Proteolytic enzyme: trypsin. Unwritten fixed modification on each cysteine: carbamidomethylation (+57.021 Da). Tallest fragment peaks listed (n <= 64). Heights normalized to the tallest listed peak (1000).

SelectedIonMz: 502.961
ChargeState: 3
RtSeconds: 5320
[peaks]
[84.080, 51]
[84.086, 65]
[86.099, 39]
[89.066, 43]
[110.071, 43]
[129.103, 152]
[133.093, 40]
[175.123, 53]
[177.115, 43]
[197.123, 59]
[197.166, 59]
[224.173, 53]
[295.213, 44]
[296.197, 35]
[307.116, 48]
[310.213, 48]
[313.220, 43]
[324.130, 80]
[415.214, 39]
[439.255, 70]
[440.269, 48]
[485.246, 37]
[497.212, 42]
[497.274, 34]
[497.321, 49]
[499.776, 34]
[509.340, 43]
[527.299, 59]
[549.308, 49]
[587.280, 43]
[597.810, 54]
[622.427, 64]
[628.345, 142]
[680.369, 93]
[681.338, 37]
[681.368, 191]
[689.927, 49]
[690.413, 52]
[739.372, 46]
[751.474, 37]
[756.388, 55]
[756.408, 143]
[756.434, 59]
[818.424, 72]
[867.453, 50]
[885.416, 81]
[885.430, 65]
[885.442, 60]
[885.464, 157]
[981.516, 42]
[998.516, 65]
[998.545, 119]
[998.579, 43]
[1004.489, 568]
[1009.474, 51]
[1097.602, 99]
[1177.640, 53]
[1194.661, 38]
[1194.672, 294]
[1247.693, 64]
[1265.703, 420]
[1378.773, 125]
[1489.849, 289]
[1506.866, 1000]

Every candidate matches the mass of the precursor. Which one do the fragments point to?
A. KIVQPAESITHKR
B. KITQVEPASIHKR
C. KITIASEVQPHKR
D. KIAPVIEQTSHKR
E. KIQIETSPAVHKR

It's D: KIAPVIEQTSHKR. The number of matched b and y ions is 3 for A, 3 for B, 3 for C, 16 for D and 3 for E.

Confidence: 99%
Fragment annotation: 440.269 [y3], 527.299 [y4], 628.345 [y5], 756.408 [y6], 885.464 [y7], 998.545 [y8], 499.776 [y8^2+], 1097.602 [y9], 549.308 [y9^2+], 1194.661 [y10], 1265.703 [y11], 1378.773 [y12], 313.220 [b3], 509.340 [b5], 622.427 [b6], 751.474 [b7], 739.372 [y6-17], 867.453 [y7-18], 981.516 [y8-17], 1177.640 [y10-17], 1247.693 [y11-18], 681.368 [y12-17^2+], 224.173 [b2-18], 295.213 [b3-18], 296.197 [b3-17], 1506.866 [precursor], 310.213 [internal-PVI], 439.255 [internal-PVIE], 84.080 [imm(K-17)], 86.099 [imm(L/I)], 110.071 [imm(H)]